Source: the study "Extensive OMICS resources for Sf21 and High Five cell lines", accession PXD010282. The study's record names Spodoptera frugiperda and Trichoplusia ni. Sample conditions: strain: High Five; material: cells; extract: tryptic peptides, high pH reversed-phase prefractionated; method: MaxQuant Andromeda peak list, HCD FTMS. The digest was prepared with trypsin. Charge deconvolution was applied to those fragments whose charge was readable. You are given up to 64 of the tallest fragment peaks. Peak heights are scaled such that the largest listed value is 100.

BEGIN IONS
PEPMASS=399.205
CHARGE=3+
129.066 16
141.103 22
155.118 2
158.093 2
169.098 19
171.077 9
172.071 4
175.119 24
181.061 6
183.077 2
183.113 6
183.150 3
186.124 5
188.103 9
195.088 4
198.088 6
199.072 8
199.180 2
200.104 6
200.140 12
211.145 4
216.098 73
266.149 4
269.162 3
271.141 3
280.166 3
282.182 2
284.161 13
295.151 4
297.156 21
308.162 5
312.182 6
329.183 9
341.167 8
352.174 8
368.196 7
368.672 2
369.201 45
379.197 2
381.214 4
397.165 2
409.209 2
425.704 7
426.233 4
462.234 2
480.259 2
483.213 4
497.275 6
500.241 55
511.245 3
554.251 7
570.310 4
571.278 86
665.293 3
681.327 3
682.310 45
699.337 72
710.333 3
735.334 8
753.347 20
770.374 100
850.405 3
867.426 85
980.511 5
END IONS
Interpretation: TNLPAQAMGHR
Probability correct: 0.99
Close rivals: none
Mods: none; Calculated mass: 1194.5928 Da; Matched intensity: 86%; Backbone bonds with an ion: 9 of 10; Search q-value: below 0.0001; Protein: Large ribosomal subunit protein eL33 (LOC113493012, A0A7E5VE68); Location: 139-149; Observed mass: 1194.593 Da; Order not fixed by the main ion series: T1-N2
Identified fragments:
175.119 y1
312.182 y2
369.201 y3
500.241 y4
571.278 y5
699.337 y6
770.374 y7
867.426 y8
980.511 y9
216.098 b2
329.183 b3
426.233 b4
497.275 b5
511.245 b10++
158.093 y1-NH3
295.151 y2-NH3
352.174 y3-NH3
483.213 y4-NH3
554.251 y5-NH3
682.310 y6-NH3
753.347 y7-NH3
850.405 y8-NH3
425.704 y8-NH3++
198.088 b2-H2O
199.072 b2-NH3
409.209 b4-NH3
188.103 a2
141.103 int PA-CO
169.098 int PA
183.150 int LP-CO
195.088 int GH
200.104 int AQ
211.145 int LP
271.141 int AQA
282.182 int LPA
297.156 int PAQ
368.196 int PAQA
397.165 int AMGH